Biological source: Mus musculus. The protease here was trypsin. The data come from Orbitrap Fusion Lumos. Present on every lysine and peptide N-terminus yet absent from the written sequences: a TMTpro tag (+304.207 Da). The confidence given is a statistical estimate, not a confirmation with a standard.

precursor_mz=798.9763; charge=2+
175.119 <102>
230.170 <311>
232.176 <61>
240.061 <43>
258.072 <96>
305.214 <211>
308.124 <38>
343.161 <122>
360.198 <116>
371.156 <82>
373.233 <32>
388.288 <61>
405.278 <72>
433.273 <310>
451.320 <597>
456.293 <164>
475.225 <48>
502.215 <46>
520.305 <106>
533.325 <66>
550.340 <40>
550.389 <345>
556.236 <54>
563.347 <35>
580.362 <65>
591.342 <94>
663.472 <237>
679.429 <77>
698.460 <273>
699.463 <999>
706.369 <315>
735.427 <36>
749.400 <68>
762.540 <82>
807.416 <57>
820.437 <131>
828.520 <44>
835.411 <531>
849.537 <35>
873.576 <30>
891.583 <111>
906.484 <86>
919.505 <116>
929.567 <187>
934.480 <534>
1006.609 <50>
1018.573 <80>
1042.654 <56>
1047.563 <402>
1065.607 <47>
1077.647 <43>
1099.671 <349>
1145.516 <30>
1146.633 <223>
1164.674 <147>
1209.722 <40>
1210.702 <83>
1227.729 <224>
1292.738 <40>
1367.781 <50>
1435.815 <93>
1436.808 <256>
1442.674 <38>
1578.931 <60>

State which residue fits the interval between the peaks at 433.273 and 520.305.
The observed gap, 87.032, agrees with the residue mass of serine (S), 87.032.

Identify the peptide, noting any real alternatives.
1. QSADEVIVK (confidence 99%)

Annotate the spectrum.
305.214  whole tag
405.278  a1
433.273  b1
451.320  y1
520.305  b2
550.389  y2
563.347  a3
591.342  b3
663.472  y3
706.369  b4
762.540  y4
807.416  a5
835.411  b5
873.576  y5-H2O
891.583  y5
906.484  a6
934.480  b6
1006.609  y6
1047.563  b7
1077.647  y7
1146.633  b8
1164.674  y8

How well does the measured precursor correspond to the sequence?
A theoretical m/z of 798.9763 puts the error at 0.0 ppm.

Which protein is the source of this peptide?
Ubiquitin carboxyl-terminal hydrolase 19 (Usp19, Q3UJD6), residues 60 to 68.